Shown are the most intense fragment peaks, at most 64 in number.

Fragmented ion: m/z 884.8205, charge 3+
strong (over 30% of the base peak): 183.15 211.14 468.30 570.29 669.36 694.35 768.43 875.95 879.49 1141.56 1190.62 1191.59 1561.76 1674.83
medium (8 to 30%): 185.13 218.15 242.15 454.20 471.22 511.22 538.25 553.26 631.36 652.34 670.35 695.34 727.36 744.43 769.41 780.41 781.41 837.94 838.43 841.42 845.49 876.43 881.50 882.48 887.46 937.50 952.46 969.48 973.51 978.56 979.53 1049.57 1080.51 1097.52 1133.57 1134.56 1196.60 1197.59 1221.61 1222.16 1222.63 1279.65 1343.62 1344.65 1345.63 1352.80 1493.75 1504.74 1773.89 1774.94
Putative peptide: PLPSTANVVVIGGGSLGC[Carbamidomethyl]QTLYHLAK
Confidence in the match: near certain, 99%
Also possible: -
Error: +11.0 ppm; Cleavages seen: 14 of 25; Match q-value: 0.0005; From protein: Sarcosine dehydrogenase, mitochondrial (SARDH, Q9UL12); Position in protein: 62-87; Residues whose order the peaks leave open: P1-L2, P3-V8, G13-S15, C18-Q19, H23-L24, A25-K26
Peak assignments: 183.15 (a2); 1190.62 (y10); 1561.76 (y15); 211.14 (b2); 468.30 (y4); 879.49 (b9); 781.41 (y15²⁺); 631.36 (y5); 780.41 (b8); 845.49 (y7); 978.56 (b10); 1133.57 (y9); 652.34 (y11²⁺); 1504.74 (y14); 471.22 (internal PSTAN); 744.43 (y6); 218.15 (y2); 887.46 (y17²⁺); 837.94 (y16²⁺)

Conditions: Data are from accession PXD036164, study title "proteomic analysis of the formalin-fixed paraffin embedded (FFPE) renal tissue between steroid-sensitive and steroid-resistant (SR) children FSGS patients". The biological material was derived from Homo sapiens. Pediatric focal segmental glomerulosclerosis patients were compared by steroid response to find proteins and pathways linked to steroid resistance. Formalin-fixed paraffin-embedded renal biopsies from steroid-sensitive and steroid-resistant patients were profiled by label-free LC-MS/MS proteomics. Experimental condition: material: kidney biopsy, formalin-fixed paraffin-embedded; clinical group: focal segmental glomerulosclerosis (children). Proteins were proteolysed with trypsin. Fragmentation by HCD; spectra measured on Q Exactive HF.